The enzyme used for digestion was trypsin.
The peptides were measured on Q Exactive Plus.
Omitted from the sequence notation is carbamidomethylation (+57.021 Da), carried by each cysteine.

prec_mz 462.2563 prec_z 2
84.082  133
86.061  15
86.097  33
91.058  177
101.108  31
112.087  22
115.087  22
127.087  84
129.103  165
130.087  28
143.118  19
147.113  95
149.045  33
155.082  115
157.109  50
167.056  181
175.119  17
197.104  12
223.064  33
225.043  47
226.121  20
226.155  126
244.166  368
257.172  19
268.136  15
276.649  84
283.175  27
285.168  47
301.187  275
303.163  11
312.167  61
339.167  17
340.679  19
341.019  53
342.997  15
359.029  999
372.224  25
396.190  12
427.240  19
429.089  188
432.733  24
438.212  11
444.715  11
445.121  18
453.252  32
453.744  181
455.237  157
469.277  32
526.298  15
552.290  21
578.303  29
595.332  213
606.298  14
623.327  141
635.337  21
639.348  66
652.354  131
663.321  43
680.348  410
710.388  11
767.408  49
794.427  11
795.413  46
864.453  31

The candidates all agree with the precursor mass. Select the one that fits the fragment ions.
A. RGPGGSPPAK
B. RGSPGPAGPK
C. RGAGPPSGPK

Best fit: B

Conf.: 0.99
Assigned peaks:
b8	680.348
y2	244.166
y3	301.187
a7	595.332
p-17(2+)	453.744
y1-18	129.103
b5	455.237
b7	623.327
imm(K-17)	84.082
a8	652.354
y2-18	226.155
y1	147.113
b6(2+)	276.649
b7(2+)	312.167
y9	767.408
b8-17	663.321
p-18(2+)	453.252
y5	469.277
imm(K)	101.108
y1-17	130.087
y3-18	283.175
y4	372.224
imm(R-17)	112.087
b6	552.290
internal GPA	226.121
a5	427.240
b8(2+)	340.679
internal SPGP	339.167
b6-17(2+)	268.136
y6	526.298
b7-17	606.298
b2-17	197.104
b7-18(2+)	303.163
b5-17	438.212
y8	710.388